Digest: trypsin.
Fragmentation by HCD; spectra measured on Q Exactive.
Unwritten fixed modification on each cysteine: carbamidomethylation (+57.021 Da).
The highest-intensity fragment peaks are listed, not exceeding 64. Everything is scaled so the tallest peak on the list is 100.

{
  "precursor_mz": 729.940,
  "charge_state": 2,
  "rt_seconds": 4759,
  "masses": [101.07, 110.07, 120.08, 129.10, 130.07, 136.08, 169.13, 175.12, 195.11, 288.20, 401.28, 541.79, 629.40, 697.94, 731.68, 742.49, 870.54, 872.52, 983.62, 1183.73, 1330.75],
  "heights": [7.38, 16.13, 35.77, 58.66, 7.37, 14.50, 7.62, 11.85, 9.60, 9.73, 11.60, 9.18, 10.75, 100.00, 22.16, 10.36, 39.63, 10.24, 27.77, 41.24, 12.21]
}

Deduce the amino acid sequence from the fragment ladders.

For the precursor at m/z 729.940 in charge state 2+, the neutral mass is 1457.865 Da.

y ladder (C-terminus first), start = water + proton (19.018):
y1 175.12: +156.10 = R
y2 288.20: +113.08 = L/I
y3 401.28: +113.08 = L/I
y5 629.40: +228.12 = a gap that may be D + L/I, or E + V (this step gives no order)
y6 742.49: +113.09 = L/I
y7 870.54: +128.05 = Q
y8 983.62: +113.08 = L/I
y10 1183.73: +200.11 = a gap that may be L/I + S, or T + V (this step gives no order)
y11 1330.75: +147.02 = M(+15.99)
Delta mass, final y ion to intact peptide (MH+): 128.12 = K

So far the sequence reads KM[Oxidation]<200.11>LQL<228.12>LLR, with masses in place of the unread parts. L is written for L/I.

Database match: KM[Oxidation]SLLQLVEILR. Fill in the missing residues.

SL accounts for the 200.11 gap (calc. 200.116).
VE accounts for the 228.12 gap (calc. 228.111).
The peptide's calculated mass is 1457.864 Da.

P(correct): 99%
What each peak is: 697.94 [precursor-CH4SO++], 1183.73 [y10], 870.54 [y7], 983.62 [y8], 1330.75 [y11], 175.12 [y1], 401.28 [y3], 629.40 [y5], 742.49 [y6], 288.20 [y2], 101.07 [Q immonium]